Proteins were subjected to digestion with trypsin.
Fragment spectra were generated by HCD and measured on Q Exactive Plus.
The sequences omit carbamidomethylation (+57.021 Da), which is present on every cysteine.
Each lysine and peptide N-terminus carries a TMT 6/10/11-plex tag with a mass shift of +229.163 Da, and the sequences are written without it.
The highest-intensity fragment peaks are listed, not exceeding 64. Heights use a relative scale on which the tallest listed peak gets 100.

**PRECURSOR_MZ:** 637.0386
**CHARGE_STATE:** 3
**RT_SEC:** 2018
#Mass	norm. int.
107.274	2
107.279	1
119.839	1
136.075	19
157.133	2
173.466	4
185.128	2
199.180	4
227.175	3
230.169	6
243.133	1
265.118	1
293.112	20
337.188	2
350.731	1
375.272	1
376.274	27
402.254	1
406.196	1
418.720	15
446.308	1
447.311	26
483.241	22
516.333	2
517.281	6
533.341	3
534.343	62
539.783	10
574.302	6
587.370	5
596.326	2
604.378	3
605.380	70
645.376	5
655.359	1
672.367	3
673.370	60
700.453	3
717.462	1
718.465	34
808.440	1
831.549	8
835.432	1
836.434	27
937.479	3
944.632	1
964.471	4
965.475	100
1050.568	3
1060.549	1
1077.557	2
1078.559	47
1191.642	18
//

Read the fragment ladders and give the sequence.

Since the precursor at m/z 637.0386 has charge 3+, its neutral mass is 1908.094 Da.

y ions, from the C-terminus, starting at water plus a proton (19.018):
y1 376.274: +357.256 = K(+229.16)
y2 447.311: +71.037 = A
y3 534.343: +87.032 = S
y4 605.380: +71.037 = A
y5 718.465: +113.085 = L/I
y6 831.549: +113.084 = L/I
y7 944.632: +113.083 = L/I
Gap between the last y ion and the whole peptide (MH+): 964.47 = residues left unassigned

b ladder, read from the N-terminal end, beginning with a proton (1.007):
b2 402.254: +401.247 = a gap, perhaps A + T, after taking off the terminal +229.16
b3 517.281: +115.027 = D
b4 574.302: +57.021 = G
b5 673.370: +99.068 = V
b6 836.434: +163.064 = Y
b7 965.475: +129.041 = E
b8 1078.559: +113.084 = L/I
b9 1191.642: +113.083 = L/I

Sequence with mass gaps: {401.247}DGVYELLLASAK. Leu and Ile weigh the same, so both are written L.

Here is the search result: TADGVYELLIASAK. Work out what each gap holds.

401.247 = (+229.16)-TA (calculated 401.248)
The peptide's calculated mass is 1908.097 Da.

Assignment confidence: almost certain
Assignments:
- imm(Y), 136.075
- int IA-CO, 157.133
- int IA, 185.128
- int LL-CO, 199.180
- int LL, 227.175
- cleaved tag, 230.169
- int EL, 243.133
- int YE-CO, 265.118
- int YE, 293.112
- y5-H2O++, 350.731
- y1, 376.274
- b2, 402.254
- int YEL, 406.196
- y2, 447.311
- y3-H2O, 516.333
- b3, 517.281
- y3, 534.343
- b4, 574.302
- y4-H2O, 587.370
- y4, 605.380
- a5, 645.376
- b5-H2O, 655.359
- b5, 673.370
- y5-H2O, 700.453
- y5, 718.465
- a6, 808.440
- y6, 831.549
- b6, 836.434
- a7, 937.479
- y7, 944.632
- b7, 965.475
- a8, 1050.568
- b8-H2O, 1060.549
- b8, 1078.559
- b9, 1191.642